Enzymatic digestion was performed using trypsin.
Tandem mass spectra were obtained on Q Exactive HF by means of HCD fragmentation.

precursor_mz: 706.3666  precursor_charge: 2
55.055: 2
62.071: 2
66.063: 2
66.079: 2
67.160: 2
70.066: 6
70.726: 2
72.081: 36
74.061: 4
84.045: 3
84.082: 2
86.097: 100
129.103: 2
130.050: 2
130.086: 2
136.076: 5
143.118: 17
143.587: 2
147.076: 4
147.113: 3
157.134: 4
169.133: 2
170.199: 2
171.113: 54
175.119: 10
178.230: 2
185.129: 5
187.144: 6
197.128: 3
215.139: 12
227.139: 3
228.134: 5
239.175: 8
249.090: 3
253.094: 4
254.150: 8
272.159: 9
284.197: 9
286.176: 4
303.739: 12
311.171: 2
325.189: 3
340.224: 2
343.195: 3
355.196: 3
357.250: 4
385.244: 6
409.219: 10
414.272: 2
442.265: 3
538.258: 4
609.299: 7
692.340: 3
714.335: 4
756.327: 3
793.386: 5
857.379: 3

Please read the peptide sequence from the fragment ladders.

A neutral mass of 1410.719 Da follows from the precursor at m/z 706.3666 with charge 2+.

y series from the C-terminal end, starting value H2O + H+ (19.018):
y1 175.119: +156.101 = R
y3 409.219: +234.100 = maybe A + Y, or F + S, or H + P; order not shown
y4 538.258: +129.039 = E
y5 609.299: +71.041 = A
y6 756.327: +147.028 = M(+15.99)
y7 857.379: +101.052 = T
Gap from the last y ion to MH+: 554.35 = a gap, not read here

For the b series, read from the N-terminus and start from a proton (1.007):
b2 171.113: +170.106 = maybe A + V, or G + L/I; order not shown
b3 284.197: +113.084 = L/I
b4 385.244: +101.047 = T
b5 442.265: +57.021 = G

Across the two ladders, b 442.265 to the complement of y 857.379: 113.09 = L/I

What the steps support is <170.106>LTGLTM(+15.99)AE<234.100>R; they leave the rest open. L = Leu or Ile.

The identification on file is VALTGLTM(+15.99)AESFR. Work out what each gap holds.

VA weighs 170.106, for the gap of 170.106.
SF weighs 234.100, for the gap of 234.100.
The whole peptide comes to 1410.718 Da, against 1410.719 measured.

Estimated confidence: very high
Fragment annotation: imm(V) (72.081), imm(T) (74.061), imm(E-H2O) (84.045), imm(L/I) (86.097), a2 (143.118), internal AL-CO (157.134), b2 (171.113), y1 (175.119), internal AL (185.129), internal LT-CO (187.144), internal LT-H2O (197.128), internal LT (215.139), internal TM(+15.99) (249.090), internal LTG-H2O (254.150), internal LTG (272.159), b3 (284.197), internal ALT (286.176), internal ALTG (343.195), a4 (357.250), b4 (385.244), y3 (409.219), a5 (414.272), b5 (442.265), y4 (538.258), y5 (609.299), y6-CH4SO (692.340), y6 (756.327), y7-CH4SO (793.386), y7 (857.379)